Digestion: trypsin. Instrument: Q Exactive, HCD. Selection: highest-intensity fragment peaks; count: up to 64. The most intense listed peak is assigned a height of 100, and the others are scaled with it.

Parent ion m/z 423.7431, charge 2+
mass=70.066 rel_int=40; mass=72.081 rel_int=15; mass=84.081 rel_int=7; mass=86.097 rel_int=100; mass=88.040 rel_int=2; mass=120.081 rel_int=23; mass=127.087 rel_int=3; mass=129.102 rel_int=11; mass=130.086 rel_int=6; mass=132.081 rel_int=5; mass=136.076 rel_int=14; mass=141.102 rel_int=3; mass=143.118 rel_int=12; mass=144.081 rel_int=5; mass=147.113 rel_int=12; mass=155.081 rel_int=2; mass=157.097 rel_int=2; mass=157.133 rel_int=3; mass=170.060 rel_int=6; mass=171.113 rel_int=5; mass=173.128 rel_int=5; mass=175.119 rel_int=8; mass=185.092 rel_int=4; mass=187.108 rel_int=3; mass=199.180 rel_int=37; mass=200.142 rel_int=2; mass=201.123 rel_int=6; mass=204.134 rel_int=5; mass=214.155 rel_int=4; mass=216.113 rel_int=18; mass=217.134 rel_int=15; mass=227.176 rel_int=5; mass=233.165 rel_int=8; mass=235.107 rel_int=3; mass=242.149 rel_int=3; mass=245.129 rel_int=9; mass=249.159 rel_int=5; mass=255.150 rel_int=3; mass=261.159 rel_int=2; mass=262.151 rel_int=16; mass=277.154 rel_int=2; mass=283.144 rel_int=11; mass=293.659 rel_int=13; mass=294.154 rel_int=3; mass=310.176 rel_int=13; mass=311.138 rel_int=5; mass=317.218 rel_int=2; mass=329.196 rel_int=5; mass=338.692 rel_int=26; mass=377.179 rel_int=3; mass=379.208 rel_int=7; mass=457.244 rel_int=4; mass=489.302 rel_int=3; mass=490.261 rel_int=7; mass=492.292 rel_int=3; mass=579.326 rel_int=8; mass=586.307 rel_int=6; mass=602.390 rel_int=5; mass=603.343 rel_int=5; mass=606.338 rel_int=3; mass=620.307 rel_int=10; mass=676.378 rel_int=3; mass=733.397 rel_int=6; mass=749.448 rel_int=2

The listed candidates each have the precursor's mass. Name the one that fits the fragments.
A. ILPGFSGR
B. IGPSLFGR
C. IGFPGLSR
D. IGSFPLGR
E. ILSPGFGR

Best fit: B
Compare the matched b and y ions: 4 for A, 8 for B, 6 for C, 5 for D and 5 for E.

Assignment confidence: 0.90
Explained peaks: imm. L/I = 86.097 | imm. P = 70.066 | y6^2 = 338.692 | imm. F = 120.081 | a2 = 143.118 | int LF-28 = 233.165 | y1 = 175.119 | y5 = 579.326 | y3 = 379.208 | y7 = 733.397 | int SL = 201.123 | int SL-28 = 173.128 | b2 = 171.113 | int PS = 185.092 | y4 = 492.292 | y6 = 676.378 | int GP-28 = 127.087 | int PS-28 = 157.097 | int GP = 155.081 | int LF = 261.159